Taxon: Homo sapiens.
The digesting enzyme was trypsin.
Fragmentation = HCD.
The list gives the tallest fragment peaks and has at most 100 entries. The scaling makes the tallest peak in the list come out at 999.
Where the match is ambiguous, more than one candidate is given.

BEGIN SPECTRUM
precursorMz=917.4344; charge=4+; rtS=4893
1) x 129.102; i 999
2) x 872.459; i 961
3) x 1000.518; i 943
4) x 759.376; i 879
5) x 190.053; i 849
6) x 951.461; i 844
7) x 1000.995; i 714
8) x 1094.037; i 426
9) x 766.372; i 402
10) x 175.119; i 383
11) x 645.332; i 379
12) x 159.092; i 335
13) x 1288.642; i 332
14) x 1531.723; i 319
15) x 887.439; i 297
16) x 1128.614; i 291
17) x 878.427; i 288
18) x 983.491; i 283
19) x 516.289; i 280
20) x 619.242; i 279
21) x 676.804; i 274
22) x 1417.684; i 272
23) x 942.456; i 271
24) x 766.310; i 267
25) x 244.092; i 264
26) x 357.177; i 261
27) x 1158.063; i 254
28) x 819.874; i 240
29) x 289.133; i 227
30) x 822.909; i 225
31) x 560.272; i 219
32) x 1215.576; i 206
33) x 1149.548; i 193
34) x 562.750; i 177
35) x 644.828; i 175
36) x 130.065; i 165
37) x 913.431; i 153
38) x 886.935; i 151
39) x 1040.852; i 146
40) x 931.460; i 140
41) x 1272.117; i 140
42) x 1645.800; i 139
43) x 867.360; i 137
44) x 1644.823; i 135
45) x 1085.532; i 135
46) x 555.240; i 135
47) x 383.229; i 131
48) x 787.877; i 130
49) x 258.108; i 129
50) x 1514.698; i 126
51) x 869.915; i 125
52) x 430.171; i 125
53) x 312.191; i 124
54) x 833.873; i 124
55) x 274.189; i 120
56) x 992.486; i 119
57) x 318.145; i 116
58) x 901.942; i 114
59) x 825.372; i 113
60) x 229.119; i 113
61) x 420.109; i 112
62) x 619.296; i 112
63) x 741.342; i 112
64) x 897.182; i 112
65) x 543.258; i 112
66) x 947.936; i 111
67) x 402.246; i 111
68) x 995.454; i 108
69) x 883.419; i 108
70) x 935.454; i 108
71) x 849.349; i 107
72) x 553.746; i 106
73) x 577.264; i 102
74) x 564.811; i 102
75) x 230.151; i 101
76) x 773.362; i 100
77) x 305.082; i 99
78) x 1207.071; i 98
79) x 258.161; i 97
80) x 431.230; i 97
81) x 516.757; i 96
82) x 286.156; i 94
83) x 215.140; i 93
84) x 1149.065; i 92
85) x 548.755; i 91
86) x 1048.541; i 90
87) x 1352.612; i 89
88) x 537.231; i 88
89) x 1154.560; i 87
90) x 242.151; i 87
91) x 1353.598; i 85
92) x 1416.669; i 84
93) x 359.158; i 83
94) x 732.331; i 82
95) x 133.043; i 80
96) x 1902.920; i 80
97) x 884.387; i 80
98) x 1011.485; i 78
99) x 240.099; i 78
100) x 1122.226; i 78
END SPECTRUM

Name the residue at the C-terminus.
Arginine, written R.

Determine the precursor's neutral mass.
It is 3665.708 Da, since (m/z − 1.00728) × 4 gives that value.

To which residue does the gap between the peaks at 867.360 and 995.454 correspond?
The step is 128.094; lysine (K) has residue mass 128.095 and matches it.

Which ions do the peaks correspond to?
y1 +R at 175.12; y2 +V at 274.19; y3 +Q at 402.25; y4 +N at 516.29; y5 +E at 645.33; y6 +N at 759.38; y7 +L at 872.46; y8 +Q at 1000.52; y9 +K at 1128.61; y9 2+ at 564.81; y10 +C[Carbamidomethyl] at 1288.64; y10 2+ at 644.83; y11 +E at 1417.68; y12 +N at 1531.72; y12 2+ at 766.37; y13 +L at 1644.82; y13 2+ at 822.91; y14 2+ +Q at 886.94; y15 2+ +E at 951.46; y16 2+ +V at 1001.00; y17 2+ +W at 1094.04; y18 2+ +Q at 1158.06; y19 2+ +D at 1215.58; y20 2+ +L at 1272.12; b1 +[Acetyl]-M[Oxidation] at 190.05; b2 +D at 305.08; b3 +D at 420.11; b5 +KA at 619.24; b6 +F at 766.31; b7 +T at 867.36; b8 +K at 995.45; b9 2+ +E at 562.75; b10 2+ +L at 619.30; b11 +D at 1352.61; b11 2+ at 676.80; b13 2+ +QW at 833.87; b14 2+ +V at 883.42; b15 2+ +E at 947.94; y8-NH3 at 983.49; y12-NH3 at 1514.70; y14-NH3 2+ at 878.43; y15-H2O 2+ at 942.46; y16-NH3 2+ at 992.49; y17-NH3 2+ at 1085.53; y18-H2O 2+ at 1149.07; y18-NH3 2+ at 1149.55; y19-NH3 2+ at 1207.07; b5-CH4SO at 555.24; b7-H2O at 849.35; b9-H2O 2+ at 553.75; b12-CH4SO at 1416.67; b12-NH3 2+ at 732.33; b13-NH3 2+ at 825.37; int. LD at 229.12; int. TK at 230.15; int. EQ-H2O at 240.10; int. QL at 242.15; int. DQ at 244.09; int. EQ at 258.11; int. WV-CO at 258.16; int. WV at 286.16; int. C[Carbamidomethyl]K at 289.13; int. LDQ at 357.18; int. DDK at 359.16; int. DQW at 430.17; int. LDQW at 543.26; imm. C(cam) at 133.04; imm. W at 159.09; y14 2+ isotope at 887.44

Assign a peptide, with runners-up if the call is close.
[Acetyl]-M[Oxidation]DDKAFTKELDQWVEQLNEC[Carbamidomethyl]KQLNENQVR (near certain)

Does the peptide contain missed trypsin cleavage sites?
Missed sites: 3, after K4, K8 and K21.

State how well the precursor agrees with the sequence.
The error is -0.1 ppm, given a calculated m/z of 917.4345.

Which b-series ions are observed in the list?
b1, b2, b3, b5, b6, b7, b8, b9, b10, b11, b13, b14 and b15.

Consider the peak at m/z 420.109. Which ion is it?
It is b3 at m/z 420.109: the first 3 residues (MDD), charge 1+.